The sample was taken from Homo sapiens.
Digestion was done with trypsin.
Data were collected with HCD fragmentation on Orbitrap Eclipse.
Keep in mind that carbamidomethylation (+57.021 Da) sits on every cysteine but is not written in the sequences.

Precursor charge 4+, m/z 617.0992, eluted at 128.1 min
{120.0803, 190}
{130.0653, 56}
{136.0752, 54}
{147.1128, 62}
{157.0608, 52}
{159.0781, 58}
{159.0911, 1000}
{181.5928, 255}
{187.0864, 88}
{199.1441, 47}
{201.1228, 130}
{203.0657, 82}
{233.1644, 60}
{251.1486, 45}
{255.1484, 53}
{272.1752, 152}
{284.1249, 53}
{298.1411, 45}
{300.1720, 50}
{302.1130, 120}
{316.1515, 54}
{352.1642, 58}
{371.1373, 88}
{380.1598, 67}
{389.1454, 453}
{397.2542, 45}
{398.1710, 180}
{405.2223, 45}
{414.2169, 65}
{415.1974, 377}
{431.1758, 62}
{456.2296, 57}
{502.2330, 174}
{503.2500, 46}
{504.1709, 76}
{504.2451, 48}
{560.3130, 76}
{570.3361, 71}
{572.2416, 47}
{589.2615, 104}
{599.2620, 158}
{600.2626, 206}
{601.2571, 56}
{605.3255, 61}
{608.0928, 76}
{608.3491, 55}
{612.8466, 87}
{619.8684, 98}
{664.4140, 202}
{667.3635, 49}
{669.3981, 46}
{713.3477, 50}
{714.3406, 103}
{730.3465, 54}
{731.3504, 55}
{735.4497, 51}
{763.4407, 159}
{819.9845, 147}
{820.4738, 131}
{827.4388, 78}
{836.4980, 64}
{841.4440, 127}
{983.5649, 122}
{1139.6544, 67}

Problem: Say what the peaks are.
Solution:
y1 147.1128
y3 397.2542
y6 664.4140
y7 735.4497
y8 836.4980
y9 983.5649
y11 1139.6544
y11²⁺ 570.3361
y12²⁺ 619.8684
y13²⁺ 669.3981
y15²⁺ 763.4407
y16²⁺ 819.9845
b6 601.2571
b7 714.3406
a2 159.0781
p-NH3⁴⁺ 612.8466
int(PGLH) 405.2223
imm. F 120.0803

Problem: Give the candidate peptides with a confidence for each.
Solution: ADSQAQLLLSTVVGVFTAPGLHLK
Chance of being right: 0.99

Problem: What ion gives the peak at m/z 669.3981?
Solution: At m/z 669.3981: y13²⁺, corresponding to the last 13 residues (VVGVFTAPGLHLK), charge 2+.